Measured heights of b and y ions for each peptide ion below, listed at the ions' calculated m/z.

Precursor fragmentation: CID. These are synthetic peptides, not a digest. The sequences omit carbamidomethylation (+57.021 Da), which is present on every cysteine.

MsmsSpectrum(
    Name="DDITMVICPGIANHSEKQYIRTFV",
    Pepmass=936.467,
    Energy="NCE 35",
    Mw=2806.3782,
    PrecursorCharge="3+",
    MZ=[265.155,318.197,344.145,366.202,445.193,463.758,522.303,527.806,576.233,592.327,635.388,635.843,675.302,704.373,761.394,769.361,788.386,796.913,798.451,812.877,853.455,877.398,881.965,926.509,930.492,941.445,948.417,1005.475,1010.507,1045.469,1054.604,1067.049,1102.491,1116.583,1143.548,1182.104,1215.575,1221.599,1232.627,1270.679,1286.612,1289.169,1345.657,1400.655,1407.738,1521.781,1537.714,1592.818,1624.746,1705.902,1753.788,1762.923,1859.976,1881.883],
    h=[1,1,1,1,6,1,2,1,3,1,2,1,9,1,2,1,7,6,4,3,3,3,4,3,1,1,1,1,68,1,3,100,1,64,1,36,1,1,29,2,1,1,1,1,1,1,1,1,1,1,1,1,1,1],
    ion=["y2","y5++","b3","y3","b4","y7++","y4","y8++","b5","y9++","y5","y10++","b6","y11++","y12++","b14++","b7","y13++","y6","b15++","y14++","b16++","y15++","y7","y16++","b17++","b8","b18++","y17++","b9","y8","y18++","b10","y19++","b20++","y20++","b11","b21++","y21++","y10","b12","y22++","b23++","b13","y11","y12","b14","y13","b15","y14","b16","y15","y16","b17"]
)

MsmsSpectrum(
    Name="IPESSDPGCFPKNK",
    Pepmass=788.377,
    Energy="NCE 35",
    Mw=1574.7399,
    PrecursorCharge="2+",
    MZ=[261.156,340.187,389.251,427.219,474.242,486.303,514.251,575.271,618.788,629.278,633.372,658.303,683.309,715.324,726.330,731.835,783.352,793.403,850.424,943.383,947.477,1062.504,1090.451,1149.536,1187.504,1236.568,1315.599,1365.610,1429.642,1462.663],
    h=[1,3,1,1,3,8,1,1,3,71,3,1,4,3,1,31,1,1,1,2,100,4,7,2,1,5,2,2,1,1],
    ion=["y2","b3","y3","b4","y8++","y4","b5","y10++","y11++","b6","y5","b12++","y12++","b13++","b7","y13++","b8","y6","y7","b9","y8","y9","b10","y10","b11","y11","b12","y12","b13","y13"]
)

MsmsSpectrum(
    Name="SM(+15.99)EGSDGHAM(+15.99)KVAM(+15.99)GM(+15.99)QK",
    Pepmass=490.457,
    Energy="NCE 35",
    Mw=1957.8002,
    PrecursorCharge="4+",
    MZ=[138.089,147.113,211.607,235.075,240.118,313.635,349.154,357.838,364.117,381.517,398.688,409.143,421.139,421.510,422.207,427.203,444.661,445.189,446.211,462.736,479.228,484.553,508.171,513.564,518.179,532.571,536.253,562.219,571.772,575.585,582.226,604.906,623.198,624.597,626.264,631.761,640.301,667.279,668.812,680.219,697.301,726.326,740.797,769.842,796.369,798.352,862.874,924.464,1035.351,1142.537],
    h=[1,1,1,10,1,1,1,1,3,1,1,1,1,1,1,2,1,1,48,1,1,1,1,4,1,39,1,1,6,100,1,3,5,2,1,1,1,1,1,1,2,1,1,1,1,1,1,1,1,1],
    ion=["y2++","y1","y3++","b2","y4++","y5++","y6++","y9+++","b3","y10+++","y7++","b8++","b4","b12+++","y3","y11+++","b9++","b13+++","y12+++","y8++","y4","y13+++","b5","y14+++","b10++","y15+++","y9++","b16+++","y10++","y16+++","b11++","b17+++","b6","y17+++","y5","b12++","y11++","b13++","y12++","b7","y6","y13++","b14++","y14++","y7","y15++","y16++","y8","b10","y10"]
)

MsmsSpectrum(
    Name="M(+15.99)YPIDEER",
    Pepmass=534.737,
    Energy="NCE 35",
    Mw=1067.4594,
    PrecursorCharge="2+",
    MZ=[175.119,304.162,311.106,379.688,408.159,433.204,461.219,521.243,548.231,636.270,661.315,758.368,765.312,894.355,921.431],
    h=[1,3,23,9,1,4,1,2,5,3,3,100,2,1,1],
    ion=["y1","y2","b2","y6++","b3","y3","y7++","b4","y4","b5","y5","y6","b6","b7","y7"]
)

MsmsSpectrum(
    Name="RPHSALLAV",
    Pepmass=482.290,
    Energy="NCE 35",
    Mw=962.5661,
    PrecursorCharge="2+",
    MZ=[189.123,239.630,254.161,275.148,302.207,331.690,355.713,388.232,391.220,404.240,415.292,423.751,486.329,549.289,573.361,662.373,710.420,775.457,807.472,846.494],
    h=[5,1,14,1,2,4,1,31,1,4,3,100,1,1,1,6,12,11,1,5],
    ion=["y2","b4++","b2","b5++","y3","b6++","y7++","b7++","b3","y8++","y4","b8++","y5","b5","y6","b6","y7","b7","y8","b8"]
)

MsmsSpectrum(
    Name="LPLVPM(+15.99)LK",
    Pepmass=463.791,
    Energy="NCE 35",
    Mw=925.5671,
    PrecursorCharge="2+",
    MZ=[147.113,211.144,252.646,260.197,302.180,324.228,358.722,407.232,407.249,423.297,504.285,520.349,603.353,667.385,716.438,780.469,813.490],
    h=[1,10,1,1,1,4,1,100,100,9,31,1,13,1,28,1,4],
    ion=["y1","b2","y4++","y2","y5++","b3","y6++","y3","y7++","b4","y4","b5","y5","b6","y6","b7","y7"]
)

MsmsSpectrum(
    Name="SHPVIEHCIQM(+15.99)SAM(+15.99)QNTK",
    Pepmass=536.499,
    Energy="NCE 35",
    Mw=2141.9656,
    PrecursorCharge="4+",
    MZ=[211.113,225.098,245.635,248.160,267.473,319.152,322.151,332.177,354.671,358.511,362.203,398.187,400.706,401.198,421.219,450.209,471.705,479.220,480.721,490.262,494.216,502.899,551.911,574.925,592.276,594.597,601.293,637.297,640.299,663.346,666.294,672.291,674.810,708.334,718.326,753.845,795.367,800.405,827.363,861.884,891.392,911.418,942.402,960.436,1070.460,1073.520],
    h=[1,21,1,1,1,4,1,1,6,1,3,5,2,8,2,46,5,32,2,15,3,17,8,3,1,1,28,100,26,6,10,4,10,15,28,4,11,1,2,3,1,1,2,1,1,1],
    ion=["b4++","b2","y4++","y2","b7+++","y5++","b3","b6++","y6++","b9+++","y3","y7++","b7++","b10+++","b4","b11+++","y8++","b12+++","b8++","y4","y12+++","b13+++","b14+++","y14+++","y10++","b15+++","b10++","y5","y16+++","b6","b17+++","y11++","b11++","y6","b12++","b13++","y7","b7","b14++","y14++","b15++","y15++","y8","b8","y9","b9"]
)

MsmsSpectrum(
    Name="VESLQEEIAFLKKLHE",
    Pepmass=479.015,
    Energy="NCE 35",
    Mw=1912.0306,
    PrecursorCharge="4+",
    MZ=[143.063,148.060,176.104,229.118,256.497,263.653,285.119,305.520,316.150,327.700,329.199,366.894,384.242,398.203,409.908,429.234,526.298,543.647,557.293,589.333,605.328,614.358,654.393,686.336,694.377,742.909,758.424,767.477,799.451,815.378,883.496,907.488,914.546,928.462,985.583,999.499,1146.568],
    h=[1,2,1,21,1,1,2,1,13,1,3,10,7,2,4,33,2,1,50,3,18,100,3,14,1,18,1,1,2,10,1,1,1,1,1,1,1],
    ion=["y2++","y1","y4+++","b2","y6+++","y4++","y2","y7+++","b3","y5++","y8+++","y9+++","y6++","y3","y10+++","b4","y4","b14+++","b5","b15+++","y15+++","y10++","y5","b6","b12++","y12++","b13++","y6","y13++","b7","b15++","y15++","y7","b8","y8","b9","b10"]
)

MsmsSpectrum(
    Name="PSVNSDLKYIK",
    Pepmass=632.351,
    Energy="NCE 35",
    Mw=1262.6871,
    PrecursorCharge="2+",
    MZ=[185.092,260.197,284.160,398.203,421.224,423.260,433.753,485.235,490.774,502.756,540.308,551.355,559.298,583.824,600.262,664.439,713.346,779.466,841.441,866.498,980.541,1004.505,1079.609,1117.589,1166.642],
    h=[8,15,10,16,1,45,4,16,14,18,79,25,14,82,61,57,12,32,37,51,100,30,44,78,22],
    ion=["b2","y2","b3","b4","b8++","y3","y7++","b5","y8++","b9++","y9++","y4","b10++","y10++","b6","y5","b7","y6","b8","y7","y8","b9","y9","b10","y10"]
)